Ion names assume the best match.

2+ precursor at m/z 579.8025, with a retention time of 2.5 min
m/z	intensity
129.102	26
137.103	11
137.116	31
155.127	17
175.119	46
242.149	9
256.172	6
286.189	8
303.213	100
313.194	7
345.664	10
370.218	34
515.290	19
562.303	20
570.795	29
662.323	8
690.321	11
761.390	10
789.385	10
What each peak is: 155.127 y1 +K[Label:13C(6)15N(2)], 256.172 y2 +T, 313.194 y3 +G, 370.218 y4 +G, 515.290 y9++, 690.321 b5, 345.664 b5++, 789.385 b6 +V, 137.116 y1-H2O, 662.323 a5, 761.390 a6, 570.795 precursor-H2O++
Candidate sequences:
1. ER[Label:13C(6)15N(4)]EQHVGGTK[Label:13C(6)15N(2)] (confidence 99%)
Precursor mass error: -0.3 ppm
Share of listed intensity explained: 47%
Bond coverage: 6 of 9
Source protein: Mediator of DNA damage checkpoint protein 1 (MDC1, Q14676)
Location: 673-682
Taxon: Homo sapiens

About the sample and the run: The sample originates from Homo sapiens. The sample: strain: HEK293T; material: nuclear extract pull-down; extract: mononucleosome pull-down, in-gel digest; bait: H2AK119ub1 mononucleosome and unmodified H2A mononucleosome mixed. The protein sample was treated with trypsin for digestion. The spectra come from Q Exactive, and fragmentation was by HCD.